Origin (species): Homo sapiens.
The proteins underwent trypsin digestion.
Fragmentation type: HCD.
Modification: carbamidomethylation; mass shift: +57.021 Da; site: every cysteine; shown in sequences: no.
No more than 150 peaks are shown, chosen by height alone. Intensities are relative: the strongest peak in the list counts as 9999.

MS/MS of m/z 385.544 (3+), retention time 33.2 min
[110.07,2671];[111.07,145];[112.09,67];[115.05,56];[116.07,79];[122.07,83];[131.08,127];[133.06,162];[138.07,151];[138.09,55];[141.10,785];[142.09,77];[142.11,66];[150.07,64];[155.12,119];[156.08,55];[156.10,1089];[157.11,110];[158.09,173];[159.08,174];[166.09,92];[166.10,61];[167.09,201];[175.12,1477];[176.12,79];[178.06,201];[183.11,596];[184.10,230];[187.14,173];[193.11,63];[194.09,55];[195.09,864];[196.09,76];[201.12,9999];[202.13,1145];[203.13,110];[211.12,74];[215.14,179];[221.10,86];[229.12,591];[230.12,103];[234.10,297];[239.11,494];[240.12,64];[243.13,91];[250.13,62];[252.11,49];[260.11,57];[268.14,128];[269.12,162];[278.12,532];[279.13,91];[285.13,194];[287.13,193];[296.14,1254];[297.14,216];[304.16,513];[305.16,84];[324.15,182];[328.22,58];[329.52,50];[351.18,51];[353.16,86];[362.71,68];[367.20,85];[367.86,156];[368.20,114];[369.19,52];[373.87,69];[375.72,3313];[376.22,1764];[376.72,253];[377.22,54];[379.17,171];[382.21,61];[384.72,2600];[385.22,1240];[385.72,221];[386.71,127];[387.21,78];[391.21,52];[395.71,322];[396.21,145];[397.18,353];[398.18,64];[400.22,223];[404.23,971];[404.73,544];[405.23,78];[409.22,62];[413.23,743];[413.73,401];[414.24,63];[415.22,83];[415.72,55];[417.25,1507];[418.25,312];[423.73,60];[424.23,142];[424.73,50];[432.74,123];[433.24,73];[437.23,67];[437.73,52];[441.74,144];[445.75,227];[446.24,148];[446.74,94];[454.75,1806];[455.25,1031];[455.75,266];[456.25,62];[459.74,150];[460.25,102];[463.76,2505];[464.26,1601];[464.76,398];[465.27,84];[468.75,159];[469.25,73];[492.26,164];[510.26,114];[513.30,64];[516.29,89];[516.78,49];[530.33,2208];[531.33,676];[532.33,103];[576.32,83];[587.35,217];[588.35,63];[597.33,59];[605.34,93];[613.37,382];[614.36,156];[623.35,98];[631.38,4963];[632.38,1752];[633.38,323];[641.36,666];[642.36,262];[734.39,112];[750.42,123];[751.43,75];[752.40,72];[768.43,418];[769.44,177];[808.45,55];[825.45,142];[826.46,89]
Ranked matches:
* N[Deamidated]ITGHTLLER | 0.99
Elemental formula: C49H83N15O17; Calculated mass: 1153.6091 Da; Backbone bonds with an ion: 8 of 9; Protein match: Malonate--CoA ligase ACSF3, mitochondrial (ACSF3, Q4G176); Position in protein: 345-354; Organism: Homo sapiens; Observed mass: 1153.610 Da; Order not shown by the fragments: N1-I2
Annotated peaks: 201.12: a2 | 631.38: y5 | 375.72: y6-H2O++ | 110.07: H immonium | 463.76: y8++ | 530.33: y4 | 454.75: y8-H2O++ | 376.22: y6-H2O++ M+1 | 632.38: y5 M+1 | 464.26: y8++ M+1 | 417.25: y3 | 175.12: y1 | 296.14: int TGH | 202.13: a2 M+1 | 455.25: y8-H2O++ M+1 | 404.23: y7-H2O++ | 195.09: int GH | 413.23: y7++ | 531.33: y4 M+1 | 229.12: b2 | 404.73: y7-H2O++ M+1 | 278.12: int TGH-H2O | 304.16: y2 | 239.11: int HT | 768.43: y6 | 413.73: y7++ M+1 | 464.76: y8++ M+2 | 613.37: y5-H2O | 397.18: int TGHT | 633.38: y5 M+2 | 418.25: y3 M+1 | 455.75: y8-H2O++ M+2 | 376.72: y6-H2O++ M+2 | 400.22: y3-NH3 | 297.14: int TGH M+1 | 167.09: int GH-CO | 287.13: y2-NH3 | 215.14: int IT | 769.44: y6 M+1 | 159.08: int TG | 187.14: int IT-CO | 158.09: y1-NH3 | 111.07: H immonium M+1 | 825.45: y7 | 131.08: int TG-CO | 750.42: y6-H2O | 203.13: a2 M+2 | 532.33: y4 M+2 | 230.12: b2 M+1 | 279.13: int TGH-H2O M+1 | 243.13: int LE | 826.46: y7 M+1 | 221.10: int HT-H2O | 305.16: y2 M+1 | 176.12: y1 M+1 | 405.23: y7-H2O++ M+2 | 196.09: int GH M+1 | 751.43: y6-H2O M+1 | 211.12: int HT-CO | 112.09: R-NH3 immonium | 398.18: int TGHT M+1 | 240.12: int HT M+1 | 513.30: y4-NH3 | 414.24: y7++ M+2 | 409.22: int ITGH | 456.25: y8-H2O++ M+3 | 328.22: int TLL | 377.22: y6-H2O++ M+3